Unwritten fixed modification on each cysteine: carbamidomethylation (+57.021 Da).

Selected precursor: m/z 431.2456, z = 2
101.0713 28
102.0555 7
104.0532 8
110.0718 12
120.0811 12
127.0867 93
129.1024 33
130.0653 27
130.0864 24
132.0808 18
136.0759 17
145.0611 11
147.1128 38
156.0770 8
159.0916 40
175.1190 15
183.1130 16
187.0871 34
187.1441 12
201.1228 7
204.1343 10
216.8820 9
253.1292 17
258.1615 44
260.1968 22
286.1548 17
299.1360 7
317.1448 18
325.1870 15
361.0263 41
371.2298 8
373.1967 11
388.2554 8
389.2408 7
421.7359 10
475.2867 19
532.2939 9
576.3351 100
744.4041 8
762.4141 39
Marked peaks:
- y1, 147.1128
- y2, 260.1968
- y3, 388.2554
- y4, 475.2867
- y5, 576.3351
- y6, 762.4141
- b2, 286.1548
- y1-H2O, 129.1024
- y1-NH3, 130.0864
- y3-NH3, 371.2298
- y6-H2O, 744.4041
- y6-NH3^2, 373.1967
- a2, 258.1615
- int TSQ-H2O, 299.1360
- int TSQ, 317.1448
- imm Q, 101.0713
- imm W, 159.0916
Ranked matches:
  VWTSQLK (confidence 0.99)
Chemical formula: C40H64N10O11
Matched intensity: 53%
Bond coverage: 6 of 6
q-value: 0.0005

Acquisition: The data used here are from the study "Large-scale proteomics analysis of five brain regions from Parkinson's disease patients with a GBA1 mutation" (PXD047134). The sample material stems from Homo sapiens. Experimental condition: material: brain tissue; clinical group: control. Protein cleavage by trypsin. Precursors were fragmented using HCD; instrument: Q Exactive HF.